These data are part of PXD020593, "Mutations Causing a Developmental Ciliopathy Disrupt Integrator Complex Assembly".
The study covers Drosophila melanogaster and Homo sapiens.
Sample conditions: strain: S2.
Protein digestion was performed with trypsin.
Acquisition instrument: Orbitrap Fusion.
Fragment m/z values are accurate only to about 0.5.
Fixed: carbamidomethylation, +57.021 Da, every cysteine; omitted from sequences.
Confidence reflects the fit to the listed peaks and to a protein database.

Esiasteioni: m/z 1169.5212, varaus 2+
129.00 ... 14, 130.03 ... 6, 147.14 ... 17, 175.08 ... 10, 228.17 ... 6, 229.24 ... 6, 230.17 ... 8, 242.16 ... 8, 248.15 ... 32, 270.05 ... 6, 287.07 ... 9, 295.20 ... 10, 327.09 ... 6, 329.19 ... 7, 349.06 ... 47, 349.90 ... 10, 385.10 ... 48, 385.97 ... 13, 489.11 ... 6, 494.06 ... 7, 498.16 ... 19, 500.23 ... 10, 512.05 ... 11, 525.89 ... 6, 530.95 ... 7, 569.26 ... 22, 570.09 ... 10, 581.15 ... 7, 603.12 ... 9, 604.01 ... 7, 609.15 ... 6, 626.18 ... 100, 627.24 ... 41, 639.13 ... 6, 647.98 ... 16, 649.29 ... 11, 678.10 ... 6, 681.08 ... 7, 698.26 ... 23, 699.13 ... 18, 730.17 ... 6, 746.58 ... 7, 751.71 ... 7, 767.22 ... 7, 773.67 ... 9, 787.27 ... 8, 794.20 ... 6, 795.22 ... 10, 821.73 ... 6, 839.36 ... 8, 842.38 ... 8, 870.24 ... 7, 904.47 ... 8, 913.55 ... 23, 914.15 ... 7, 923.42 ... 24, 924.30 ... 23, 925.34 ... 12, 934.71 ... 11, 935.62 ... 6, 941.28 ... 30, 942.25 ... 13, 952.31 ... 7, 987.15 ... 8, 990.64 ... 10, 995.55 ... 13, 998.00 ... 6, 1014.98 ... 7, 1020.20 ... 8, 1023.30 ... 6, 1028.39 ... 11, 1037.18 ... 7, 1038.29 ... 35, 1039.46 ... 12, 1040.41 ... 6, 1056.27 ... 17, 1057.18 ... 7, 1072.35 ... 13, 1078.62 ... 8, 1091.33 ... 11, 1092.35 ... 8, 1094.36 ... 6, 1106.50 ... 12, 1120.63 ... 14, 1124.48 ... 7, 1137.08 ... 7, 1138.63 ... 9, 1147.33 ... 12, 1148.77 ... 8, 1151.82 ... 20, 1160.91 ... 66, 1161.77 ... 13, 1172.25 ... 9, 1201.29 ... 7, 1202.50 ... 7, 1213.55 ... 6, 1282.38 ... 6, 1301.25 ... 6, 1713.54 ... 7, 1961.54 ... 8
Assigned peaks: 147.14 [y1] | 248.15 [y2] | 349.06 [y3] | 512.05 [y4] | 569.26 [y5] | 698.26 [y6] | 941.28 [y8] | 1056.27 [y9] | 1091.33 [y19²⁺] | 270.05 [b2] | 385.10 [b3] | 498.16 [b4] | 626.18 [b5] | 794.20 [b7] | 923.42 [b8] | 1038.29 [b9] | 995.55 [b17²⁺] | 230.17 [y2-H2O] | 494.06 [y4-H2O] | 681.08 [y6-NH3] | 795.22 [y7-H2O] | 609.15 [b5-NH3] | 1020.20 [b9-H2O] | 242.16 [a2] | 129.00 [a1 or y1-H2O] | 385.97 [b3+i] | 570.09 [y5+i] | 627.24 [b5+i] | 942.25 [y8+i] | 1039.46 [b9+i] | 1057.18 [y9+i]
Candidate sequences:
* RIDIQPAEDEDDQDEGYTTK	secure, 99%
PTMs: none
Precursor error: +1.5 ppm
Explained intensity: 48%
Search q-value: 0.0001
Protein's organism: Drosophila melanogaster
Observed mass: 2337.028 Da
Order not shown by the fragments: P6-A7, E10-D11, Q13-D14